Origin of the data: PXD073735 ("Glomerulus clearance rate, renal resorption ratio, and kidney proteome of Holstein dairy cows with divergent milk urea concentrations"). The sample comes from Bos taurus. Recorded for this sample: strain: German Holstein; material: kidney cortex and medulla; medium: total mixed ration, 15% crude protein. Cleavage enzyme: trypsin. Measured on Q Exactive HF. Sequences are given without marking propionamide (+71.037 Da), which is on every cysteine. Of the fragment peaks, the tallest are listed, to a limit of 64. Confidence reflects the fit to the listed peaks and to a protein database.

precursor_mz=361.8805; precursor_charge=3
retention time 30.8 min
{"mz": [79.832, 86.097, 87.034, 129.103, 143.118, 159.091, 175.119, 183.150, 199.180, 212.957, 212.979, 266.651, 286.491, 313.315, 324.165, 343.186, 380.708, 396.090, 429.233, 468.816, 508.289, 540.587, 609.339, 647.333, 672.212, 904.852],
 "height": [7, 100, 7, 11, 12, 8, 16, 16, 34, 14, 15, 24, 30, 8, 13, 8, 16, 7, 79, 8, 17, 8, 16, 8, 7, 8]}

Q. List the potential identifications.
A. LLPLDSGGRR (very strong, 99%)

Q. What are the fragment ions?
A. 86.097 [L/I immonium] | 429.233 [y8^2] | 199.180 [a2] | 286.491 [y8^3] | 266.651 [y5^2] | 175.119 [y1] | 380.708 [y7^2] | 324.165 [y6^2]